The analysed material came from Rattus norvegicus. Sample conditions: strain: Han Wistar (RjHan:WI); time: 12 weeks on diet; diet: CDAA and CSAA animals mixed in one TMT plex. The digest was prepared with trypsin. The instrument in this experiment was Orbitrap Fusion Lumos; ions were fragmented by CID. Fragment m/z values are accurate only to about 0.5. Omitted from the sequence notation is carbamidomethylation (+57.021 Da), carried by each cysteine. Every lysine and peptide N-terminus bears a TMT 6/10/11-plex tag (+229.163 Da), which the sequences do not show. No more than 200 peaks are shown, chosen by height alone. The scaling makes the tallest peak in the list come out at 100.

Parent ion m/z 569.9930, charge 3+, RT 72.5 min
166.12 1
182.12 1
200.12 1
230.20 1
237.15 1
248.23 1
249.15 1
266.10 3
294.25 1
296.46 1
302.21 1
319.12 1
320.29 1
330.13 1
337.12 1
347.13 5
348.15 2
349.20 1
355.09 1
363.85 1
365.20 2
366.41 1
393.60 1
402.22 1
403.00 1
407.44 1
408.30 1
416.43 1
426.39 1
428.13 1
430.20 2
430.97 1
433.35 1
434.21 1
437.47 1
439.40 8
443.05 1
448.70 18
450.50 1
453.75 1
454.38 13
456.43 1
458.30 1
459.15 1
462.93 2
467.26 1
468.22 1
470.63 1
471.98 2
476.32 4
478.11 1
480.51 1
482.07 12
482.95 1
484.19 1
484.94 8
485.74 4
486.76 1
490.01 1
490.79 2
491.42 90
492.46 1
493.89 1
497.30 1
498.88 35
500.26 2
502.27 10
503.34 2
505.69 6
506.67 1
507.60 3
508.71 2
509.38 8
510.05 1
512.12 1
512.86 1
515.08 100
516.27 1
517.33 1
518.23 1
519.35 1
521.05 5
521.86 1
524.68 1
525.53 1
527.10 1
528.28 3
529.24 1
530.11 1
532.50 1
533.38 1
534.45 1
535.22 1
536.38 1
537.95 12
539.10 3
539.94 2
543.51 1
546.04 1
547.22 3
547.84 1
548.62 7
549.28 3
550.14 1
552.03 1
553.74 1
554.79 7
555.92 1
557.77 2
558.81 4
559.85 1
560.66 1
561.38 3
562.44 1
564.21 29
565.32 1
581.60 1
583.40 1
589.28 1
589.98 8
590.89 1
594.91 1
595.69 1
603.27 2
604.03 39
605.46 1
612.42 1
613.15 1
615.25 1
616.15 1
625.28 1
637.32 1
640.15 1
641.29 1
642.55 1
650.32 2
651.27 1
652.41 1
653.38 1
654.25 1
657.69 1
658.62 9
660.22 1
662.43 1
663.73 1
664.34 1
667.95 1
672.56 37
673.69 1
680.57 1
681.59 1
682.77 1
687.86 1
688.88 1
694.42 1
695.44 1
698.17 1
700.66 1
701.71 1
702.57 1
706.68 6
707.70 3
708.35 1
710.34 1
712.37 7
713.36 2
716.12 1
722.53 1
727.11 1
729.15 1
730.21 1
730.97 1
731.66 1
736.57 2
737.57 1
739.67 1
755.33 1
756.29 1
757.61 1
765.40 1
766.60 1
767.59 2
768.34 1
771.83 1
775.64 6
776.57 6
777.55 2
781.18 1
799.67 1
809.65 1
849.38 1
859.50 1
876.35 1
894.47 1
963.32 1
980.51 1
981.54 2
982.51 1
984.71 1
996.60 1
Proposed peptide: GKTNHPLHQAF
Probability: 0.99
Modifications: only the fixed ones; Theoretical neutral mass: 1706.9622 Da; Precursor mass error: -3.0 ppm; Explained intensity: 60%; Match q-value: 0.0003; Peptide ends: one end was not made by the enzyme
Fragment ions: 347.13 = y3-H2O, 365.20 = y3, 448.70 = b8 3+, 482.07 = y8 2+, 491.42 = b9 3+, 498.88 = b5 2+, 502.27 = y4, 503.34 = y4 isotope, 515.08 = b10 3+, 564.21 = precursor-H2O 3+, 604.03 = b7 2+, 672.56 = b8 2+, 712.37 = y6, 713.36 = y6 isotope